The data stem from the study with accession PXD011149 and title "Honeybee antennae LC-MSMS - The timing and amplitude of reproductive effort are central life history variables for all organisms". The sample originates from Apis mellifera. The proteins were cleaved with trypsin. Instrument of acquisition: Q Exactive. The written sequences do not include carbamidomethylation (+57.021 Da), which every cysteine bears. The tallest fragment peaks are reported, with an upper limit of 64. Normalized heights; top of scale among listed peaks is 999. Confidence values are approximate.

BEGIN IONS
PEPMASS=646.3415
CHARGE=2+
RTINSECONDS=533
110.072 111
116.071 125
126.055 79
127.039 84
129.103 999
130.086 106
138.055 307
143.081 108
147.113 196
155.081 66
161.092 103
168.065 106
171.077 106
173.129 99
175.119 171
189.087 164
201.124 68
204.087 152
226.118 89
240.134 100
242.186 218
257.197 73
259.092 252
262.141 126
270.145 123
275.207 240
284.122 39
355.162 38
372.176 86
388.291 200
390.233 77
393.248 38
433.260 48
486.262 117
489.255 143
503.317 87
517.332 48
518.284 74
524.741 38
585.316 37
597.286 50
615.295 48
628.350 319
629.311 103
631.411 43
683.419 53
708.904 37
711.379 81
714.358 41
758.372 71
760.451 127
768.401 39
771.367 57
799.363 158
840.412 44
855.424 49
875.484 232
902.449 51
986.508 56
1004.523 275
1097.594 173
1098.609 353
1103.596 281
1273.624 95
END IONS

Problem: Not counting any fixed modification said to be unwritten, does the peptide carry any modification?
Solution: Nope.

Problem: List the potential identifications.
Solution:
1. STVEDEKLKDK - confident, 99%

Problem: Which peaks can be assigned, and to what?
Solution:
| m/z | ion |
|---|---|
| 147.113 | y1 |
| 262.141 | y2 |
| 390.233 | y3 |
| 503.317 | y4 |
| 631.411 | y5 |
| 760.451 | y6 |
| 875.484 | y7 |
| 1004.523 | y8 |
| 1103.596 | y9 |
| 189.087 | b2 |
| 902.449 | b8 |
| 129.103 | y1-H2O |
| 130.086 | y1-NH3 |
| 986.508 | y8-H2O |
| 171.077 | b2-H2O |
| 270.145 | b3-H2O |
| 161.092 | a2 |

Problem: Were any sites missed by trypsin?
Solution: 2, located after K7 and K9.